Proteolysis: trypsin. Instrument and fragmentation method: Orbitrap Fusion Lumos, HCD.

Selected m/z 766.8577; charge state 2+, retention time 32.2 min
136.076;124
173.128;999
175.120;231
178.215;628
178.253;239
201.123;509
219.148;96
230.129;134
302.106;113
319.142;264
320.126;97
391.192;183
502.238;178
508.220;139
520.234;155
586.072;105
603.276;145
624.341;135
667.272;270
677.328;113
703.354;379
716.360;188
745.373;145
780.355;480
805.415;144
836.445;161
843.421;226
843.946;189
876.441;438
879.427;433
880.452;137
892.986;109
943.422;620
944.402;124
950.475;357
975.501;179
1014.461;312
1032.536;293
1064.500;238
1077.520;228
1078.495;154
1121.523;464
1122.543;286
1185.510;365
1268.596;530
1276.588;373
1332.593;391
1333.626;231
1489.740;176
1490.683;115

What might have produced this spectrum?
TVFGNAYIM(+15.99)ESER - almost certain, 99%

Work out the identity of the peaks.
136.076 [imm Y]; 173.128 [a(2)]; 175.120 [y(1)]; 201.123 [b(2)]; 319.142 [int. FGN]; 391.192 [y(3)]; 502.238 [b(5)-NH3]; 520.234 [y(4)]; 603.276 [y(5)-CH4SO]; 667.272 [y(5)]; 716.360 [y(6)-CH4SO]; 780.355 [y(6)]; 879.427 [y(7)-CH4SO]; 943.422 [y(7)]; 1014.461 [y(8)]; 1064.500 [y(9)-CH4SO]; 1121.523 [y(10)-CH4SO]; 1185.510 [y(10)]; 1268.596 [y(11)-CH4SO]; 1332.593 [y(11)]